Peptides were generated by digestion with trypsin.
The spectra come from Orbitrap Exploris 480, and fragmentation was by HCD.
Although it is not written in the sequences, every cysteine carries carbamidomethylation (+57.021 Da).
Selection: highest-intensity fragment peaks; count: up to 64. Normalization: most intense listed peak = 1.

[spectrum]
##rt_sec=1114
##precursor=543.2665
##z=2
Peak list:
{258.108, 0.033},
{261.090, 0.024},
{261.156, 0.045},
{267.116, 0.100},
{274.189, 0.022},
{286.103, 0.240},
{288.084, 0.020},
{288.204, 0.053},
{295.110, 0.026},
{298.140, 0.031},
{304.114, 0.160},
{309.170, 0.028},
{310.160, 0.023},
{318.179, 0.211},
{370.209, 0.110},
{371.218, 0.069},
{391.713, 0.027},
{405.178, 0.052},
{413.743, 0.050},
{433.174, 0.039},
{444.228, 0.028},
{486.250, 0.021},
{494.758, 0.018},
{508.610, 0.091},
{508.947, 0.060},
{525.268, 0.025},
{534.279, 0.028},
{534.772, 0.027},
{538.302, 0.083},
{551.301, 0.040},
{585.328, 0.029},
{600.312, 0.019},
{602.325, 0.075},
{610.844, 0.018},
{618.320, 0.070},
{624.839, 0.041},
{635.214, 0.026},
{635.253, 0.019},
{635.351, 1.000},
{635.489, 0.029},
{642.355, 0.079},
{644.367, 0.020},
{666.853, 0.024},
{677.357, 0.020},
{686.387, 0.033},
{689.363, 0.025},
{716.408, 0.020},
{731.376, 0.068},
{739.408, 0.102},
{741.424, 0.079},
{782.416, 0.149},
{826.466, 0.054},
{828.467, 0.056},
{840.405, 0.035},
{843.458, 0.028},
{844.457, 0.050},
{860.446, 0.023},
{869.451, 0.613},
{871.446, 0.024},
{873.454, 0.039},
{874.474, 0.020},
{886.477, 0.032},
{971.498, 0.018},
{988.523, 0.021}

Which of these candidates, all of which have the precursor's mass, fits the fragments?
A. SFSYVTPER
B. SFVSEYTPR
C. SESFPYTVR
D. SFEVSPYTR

Select C (SESFPYTVR). Totals of matched b and y ions: 0 for A, 0 for B, 8 for C and 0 for D.

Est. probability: 99%
Fragment matches:
635.351	y5
869.451	y7
286.103	b3-H2O
318.179	y5++
304.114	b3
782.416	y6
538.302	y4
618.320	y5-NH3
433.174	b4-H2O
309.170	y5-H2O++
391.713	y6++
274.189	y2